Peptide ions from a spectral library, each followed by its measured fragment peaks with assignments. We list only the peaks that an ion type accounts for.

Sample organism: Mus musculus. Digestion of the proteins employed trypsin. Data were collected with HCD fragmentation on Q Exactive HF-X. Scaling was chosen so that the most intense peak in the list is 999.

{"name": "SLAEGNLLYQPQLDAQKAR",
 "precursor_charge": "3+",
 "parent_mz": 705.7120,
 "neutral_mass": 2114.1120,
 "ions": [[173.093, 91, "int(AE-CO)"], [173.129, 999, "a2"], [175.119, 229, "y1"], [201.089, 146, "int(AE)"], [201.123, 576, "b2"], [226.119, 133, "int(QP)"], [246.156, 137, "y2"], [272.161, 160, "b3"], [301.115, 63, "int(EGN)"], [341.221, 41, "int(NLL)"], [485.284, 62, "y4-NH3"], [513.789, 320, "y9(2+)"], [569.308, 172, "y10-NH3(2+)"], [573.351, 134, "y5"], [659.349, 125, "y11(2+)"], [688.373, 143, "y6"], [857.965, 90, "y15(2+)"], [858.470, 108, "y15(2+) M+1"], [922.485, 74, "y16(2+)"], [929.519, 57, "y8"], [958.002, 106, "y17(2+)"], [1026.568, 989, "y9"], [1137.607, 50, "y10-NH3"], [1154.629, 180, "y10"], [1317.689, 214, "y11"], [1430.770, 64, "y12"]]}
Match confidence: very high

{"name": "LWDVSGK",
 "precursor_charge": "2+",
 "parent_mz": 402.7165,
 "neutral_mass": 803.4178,
 "ions": [[72.081, 282, "V immonium"], [84.081, 201, "K-NH3 immonium"], [86.097, 999, "L/I immonium"], [129.102, 300, "y1-H2O"], [147.113, 247, "y1"], [204.134, 123, "y2"], [272.176, 127, "a2"], [291.166, 241, "y3"], [300.174, 41, "b2"], [302.111, 39, "int(WD)"], [390.232, 116, "y4"], [505.262, 262, "y5"], [691.340, 121, "y6"]]}
Match confidence: very high

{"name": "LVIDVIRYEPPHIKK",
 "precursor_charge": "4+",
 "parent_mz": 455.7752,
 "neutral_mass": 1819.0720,
 "ions": [[129.102, 336, "y1-H2O"], [130.086, 94, "y1-NH3"], [147.113, 119, "y1"], [185.165, 999, "a2"], [201.124, 140, "int(ID-CO)"], [213.160, 239, "b2"], [229.118, 138, "int(ID)"], [275.208, 175, "y2"], [328.185, 34, "int(VID)"], [360.233, 84, "y6(2+)"], [388.291, 74, "y3"], [525.353, 54, "y4"], [622.406, 68, "y5"], [640.873, 80, "y10(2+)"], [690.412, 168, "y11(2+)"], [690.913, 170, "y11(2+) M+1"], [719.458, 159, "y6"], [747.924, 559, "y12(2+)"], [804.466, 98, "y13(2+)"], [1011.573, 21, "y8"]]}
Match confidence: very high